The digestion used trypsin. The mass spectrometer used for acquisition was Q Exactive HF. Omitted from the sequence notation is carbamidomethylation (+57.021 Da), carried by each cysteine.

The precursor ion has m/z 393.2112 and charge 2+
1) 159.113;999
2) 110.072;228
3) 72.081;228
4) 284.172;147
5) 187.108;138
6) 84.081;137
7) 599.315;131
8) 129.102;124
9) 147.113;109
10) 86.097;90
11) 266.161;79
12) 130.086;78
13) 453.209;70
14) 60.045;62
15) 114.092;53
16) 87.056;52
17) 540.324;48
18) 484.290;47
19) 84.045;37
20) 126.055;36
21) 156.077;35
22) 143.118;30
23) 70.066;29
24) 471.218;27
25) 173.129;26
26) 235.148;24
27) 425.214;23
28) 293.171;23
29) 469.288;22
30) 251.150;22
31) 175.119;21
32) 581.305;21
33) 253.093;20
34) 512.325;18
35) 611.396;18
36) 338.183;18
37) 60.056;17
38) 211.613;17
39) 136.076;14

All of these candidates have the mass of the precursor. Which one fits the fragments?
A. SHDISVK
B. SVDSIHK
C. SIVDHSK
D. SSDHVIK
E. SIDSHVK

Answer B: SVDSIHK.

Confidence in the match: 0.98
Identified fragments:
147.113  y1+
284.172  y2+
484.290  y4+
599.315  y5+
187.108  b2+
129.102  y1-H2O+
130.086  y1-NH3+
266.161  y2-H2O+
581.305  y5-H2O+
60.045  a1+
159.113  a2+
251.150  internal IH
338.183  internal SIH
453.209  internal DSIH
72.081  V immonium
84.081  K-NH3 immonium
86.097  L/I immonium
110.072  H immonium